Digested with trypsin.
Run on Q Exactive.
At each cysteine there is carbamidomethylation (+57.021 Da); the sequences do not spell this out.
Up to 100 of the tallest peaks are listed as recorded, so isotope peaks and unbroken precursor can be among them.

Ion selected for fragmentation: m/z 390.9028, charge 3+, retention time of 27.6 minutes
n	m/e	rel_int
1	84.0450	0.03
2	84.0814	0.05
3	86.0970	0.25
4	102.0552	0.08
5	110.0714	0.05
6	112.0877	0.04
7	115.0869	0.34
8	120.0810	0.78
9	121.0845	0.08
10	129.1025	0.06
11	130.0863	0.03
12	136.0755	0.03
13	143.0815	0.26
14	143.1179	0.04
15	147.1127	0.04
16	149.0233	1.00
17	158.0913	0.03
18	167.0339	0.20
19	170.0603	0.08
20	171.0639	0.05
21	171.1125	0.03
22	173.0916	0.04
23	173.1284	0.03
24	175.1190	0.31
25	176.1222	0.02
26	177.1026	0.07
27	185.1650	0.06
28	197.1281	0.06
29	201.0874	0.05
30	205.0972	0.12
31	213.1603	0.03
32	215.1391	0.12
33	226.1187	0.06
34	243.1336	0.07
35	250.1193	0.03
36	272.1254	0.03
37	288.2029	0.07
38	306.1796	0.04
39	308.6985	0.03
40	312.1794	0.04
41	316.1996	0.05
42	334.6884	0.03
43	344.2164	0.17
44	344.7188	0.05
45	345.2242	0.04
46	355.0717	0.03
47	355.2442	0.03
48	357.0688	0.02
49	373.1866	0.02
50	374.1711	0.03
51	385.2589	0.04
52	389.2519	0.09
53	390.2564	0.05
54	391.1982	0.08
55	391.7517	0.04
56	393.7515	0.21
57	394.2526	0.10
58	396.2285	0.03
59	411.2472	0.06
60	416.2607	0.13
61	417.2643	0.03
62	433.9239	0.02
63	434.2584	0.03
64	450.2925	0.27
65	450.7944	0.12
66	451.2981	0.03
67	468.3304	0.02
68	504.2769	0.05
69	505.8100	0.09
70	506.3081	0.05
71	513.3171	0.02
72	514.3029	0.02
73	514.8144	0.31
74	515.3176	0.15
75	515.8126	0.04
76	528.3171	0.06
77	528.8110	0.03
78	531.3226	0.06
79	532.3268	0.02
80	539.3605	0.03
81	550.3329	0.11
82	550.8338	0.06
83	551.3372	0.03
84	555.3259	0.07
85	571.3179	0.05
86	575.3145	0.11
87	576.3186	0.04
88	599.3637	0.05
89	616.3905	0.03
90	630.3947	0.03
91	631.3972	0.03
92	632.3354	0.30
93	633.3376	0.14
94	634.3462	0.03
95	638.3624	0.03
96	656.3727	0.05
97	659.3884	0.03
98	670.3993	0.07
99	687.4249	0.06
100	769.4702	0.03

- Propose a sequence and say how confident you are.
  AAELVAATIRR (secure)

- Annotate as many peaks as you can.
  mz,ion
84.0450,imm. E-18
86.0970,imm. L/I
102.0552,imm. E
112.0877,imm. R-17
115.0869,a2
143.0815,b2
158.0913,y1-17
175.1190,y1
176.1222,y1 13C
272.1254,b3
308.6985,y5^2+
344.2164,y6^2+
344.7188,y6^2+ 13C
345.2242,y6^2+ 13C2
393.7515,y7^2+
394.2526,y7^2+ 13C
450.2925,y8^2+
450.7944,y8^2+ 13C
451.2981,y8^2+ 13C2
505.8100,y9-18^2+
506.3081,y9-18^2+ 13C
514.8144,y9^2+
515.3176,y9^2+ 13C
550.3329,y10^2+
550.8338,y10^2+ 13C
551.3372,y10^2+ 13C2
599.3637,y5-17
616.3905,y5
670.3993,y6-17
687.4249,y6
769.4702,y7-17
Probable co-eluting peptide: FGADTLR (2+), giving b2 205.0972, y2 288.2029, y3 389.2519, y4 504.2769, y5 575.3145, y6 632.3354